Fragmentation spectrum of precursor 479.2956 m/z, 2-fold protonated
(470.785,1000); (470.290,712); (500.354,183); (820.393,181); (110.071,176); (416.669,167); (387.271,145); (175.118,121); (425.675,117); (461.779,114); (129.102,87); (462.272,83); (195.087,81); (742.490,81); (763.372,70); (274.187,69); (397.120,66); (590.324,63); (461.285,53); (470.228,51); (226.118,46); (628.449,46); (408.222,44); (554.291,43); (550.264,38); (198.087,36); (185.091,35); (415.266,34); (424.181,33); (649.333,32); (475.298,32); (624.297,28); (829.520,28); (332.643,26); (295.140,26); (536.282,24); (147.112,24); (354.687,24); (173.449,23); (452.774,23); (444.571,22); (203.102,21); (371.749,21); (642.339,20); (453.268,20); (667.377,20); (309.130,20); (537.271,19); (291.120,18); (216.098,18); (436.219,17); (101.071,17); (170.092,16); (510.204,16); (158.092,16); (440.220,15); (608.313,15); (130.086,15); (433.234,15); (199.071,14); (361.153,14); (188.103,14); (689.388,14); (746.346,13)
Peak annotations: 470.785 [precursor-NH3++], 470.290 [precursor-H2O++], 500.354 [y_4], 387.271 [y_3], 175.118 [y_1], 742.490 [y_6], 274.187 [y_2], 628.449 [y_5], 554.291 [b_5-NH3], 198.087 [b_2-H2O], 415.266 [y_7++], 829.520 [y_7], 371.749 [y_6++], 667.377 [b_6-NH3], 216.098 [b_2], 101.071 [a_1], 158.092 [y_1-NH3], 440.220 [b_4-H2O], 199.071 [b_2-NH3], 188.103 [a_2]
Top candidate: QSNKLIVR
Certainty: 0.99
PTMs: none
Theoretical neutral mass: 956.5767 Da
Backbone bonds with an ion: 7 of 7
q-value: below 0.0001
Measured neutral mass: 956.577 Da

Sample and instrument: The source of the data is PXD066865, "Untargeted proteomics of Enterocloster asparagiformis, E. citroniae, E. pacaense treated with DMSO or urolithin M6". Sample conditions: material: cell lysate; treatment: vehicle (DMSO); time: 4 h. The sample was digested using trypsin. The peptides were measured on Orbitrap Fusion.